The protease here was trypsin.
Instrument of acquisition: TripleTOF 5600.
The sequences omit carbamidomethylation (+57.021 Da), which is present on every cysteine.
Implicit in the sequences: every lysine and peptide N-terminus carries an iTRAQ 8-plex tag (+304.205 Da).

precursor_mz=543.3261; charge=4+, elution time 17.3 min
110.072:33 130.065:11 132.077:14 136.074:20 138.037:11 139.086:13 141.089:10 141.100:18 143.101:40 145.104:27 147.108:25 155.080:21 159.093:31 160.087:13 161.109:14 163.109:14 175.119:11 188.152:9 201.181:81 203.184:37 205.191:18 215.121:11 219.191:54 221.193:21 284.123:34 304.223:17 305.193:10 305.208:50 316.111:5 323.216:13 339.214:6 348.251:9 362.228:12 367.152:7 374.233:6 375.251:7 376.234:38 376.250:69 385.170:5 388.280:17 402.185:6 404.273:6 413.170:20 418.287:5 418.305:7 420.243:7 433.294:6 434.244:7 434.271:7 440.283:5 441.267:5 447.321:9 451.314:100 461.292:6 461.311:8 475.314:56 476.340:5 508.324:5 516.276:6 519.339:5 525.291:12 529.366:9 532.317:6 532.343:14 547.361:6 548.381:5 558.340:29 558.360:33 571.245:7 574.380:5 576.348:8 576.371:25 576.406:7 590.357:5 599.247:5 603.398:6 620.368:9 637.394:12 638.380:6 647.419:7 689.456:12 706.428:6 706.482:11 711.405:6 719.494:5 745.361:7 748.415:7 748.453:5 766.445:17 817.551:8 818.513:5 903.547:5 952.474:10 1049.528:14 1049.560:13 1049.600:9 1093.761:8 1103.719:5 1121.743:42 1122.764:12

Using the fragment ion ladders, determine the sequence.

In neutral form, the 4+ precursor at m/z 543.3261 has a mass of 2169.275 Da.

y series read C-terminus first; origin at water plus a proton (19.018):
y1 451.314: +432.296 = K(+304.21)
y2 637.394: +186.080 = W
y3 766.445: +129.051 = E
y? 1049.560: +283.115 = a gap, perhaps P + W
Remaining mass between the last y ion and MH+: 1120.72 = unidentified residues

b-ion ladder, read starting at the N-terminus, from a single proton (1.007):
b1 376.250: +375.243 = A with the terminal +304.21
b2 475.314: +99.064 = V
b3 576.371: +101.057 = T
b4 689.456: +113.085 = L/I
b5 1121.743: +432.287 = K(+304.21)

These steps get as far as AVTLK[283.115]EWK, leaving the gaps open. I and L are not distinguished.

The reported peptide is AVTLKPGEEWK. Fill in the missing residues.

The gap of 283.115 is PGE, calculated 283.117.
The whole peptide comes to 2169.293 Da, against 2169.275 measured.

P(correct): 99%
Peak annotations:
159.093 imm W
284.123 int. PGE
316.111 int. GEE
348.251 a1
376.250 b1
413.170 int. PGEE
447.321 a2
451.314 y1
475.314 b2
516.276 y6-18^2
525.291 y6^2
532.317 y8^3
548.381 a3
558.360 b3-18
576.371 b3
599.247 int. PGEEW
620.368 y2-17
637.394 y2
689.456 b4
748.415 y3-18
766.445 y3
1049.560 y6
1093.761 a5
1103.719 b5-18
1121.743 b5